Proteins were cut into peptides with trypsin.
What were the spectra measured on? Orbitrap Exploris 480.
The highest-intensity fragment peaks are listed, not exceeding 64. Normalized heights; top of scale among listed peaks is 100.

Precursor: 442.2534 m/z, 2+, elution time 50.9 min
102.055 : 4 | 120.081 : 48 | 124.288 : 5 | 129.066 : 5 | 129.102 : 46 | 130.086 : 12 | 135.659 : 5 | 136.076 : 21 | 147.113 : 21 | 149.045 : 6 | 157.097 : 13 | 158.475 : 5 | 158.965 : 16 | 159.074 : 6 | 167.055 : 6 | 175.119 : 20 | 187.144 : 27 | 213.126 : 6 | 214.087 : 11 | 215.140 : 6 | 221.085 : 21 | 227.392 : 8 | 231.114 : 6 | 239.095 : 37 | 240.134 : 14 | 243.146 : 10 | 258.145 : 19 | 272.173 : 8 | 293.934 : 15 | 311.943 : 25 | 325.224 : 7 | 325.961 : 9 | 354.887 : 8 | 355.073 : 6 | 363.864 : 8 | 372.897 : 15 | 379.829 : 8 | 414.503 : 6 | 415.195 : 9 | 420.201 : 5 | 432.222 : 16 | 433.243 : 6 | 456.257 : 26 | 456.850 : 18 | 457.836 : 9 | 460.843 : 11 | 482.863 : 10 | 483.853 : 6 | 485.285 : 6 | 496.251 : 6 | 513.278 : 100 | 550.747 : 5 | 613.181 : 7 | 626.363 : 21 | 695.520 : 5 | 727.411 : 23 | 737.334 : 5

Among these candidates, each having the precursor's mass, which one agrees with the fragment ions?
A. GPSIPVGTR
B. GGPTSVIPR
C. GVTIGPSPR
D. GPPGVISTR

Candidate C, GVTIGPSPR.

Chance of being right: 0.99
Peak labels:
* 129.10 = a2
* 157.10 = b2
* 175.12 = y1
* 240.13 = b3-H2O
* 258.15 = b3
* 272.17 = y2
* 456.26 = y4
* 496.25 = y5-NH3
* 513.28 = y5
* 626.36 = y6
* 727.41 = y7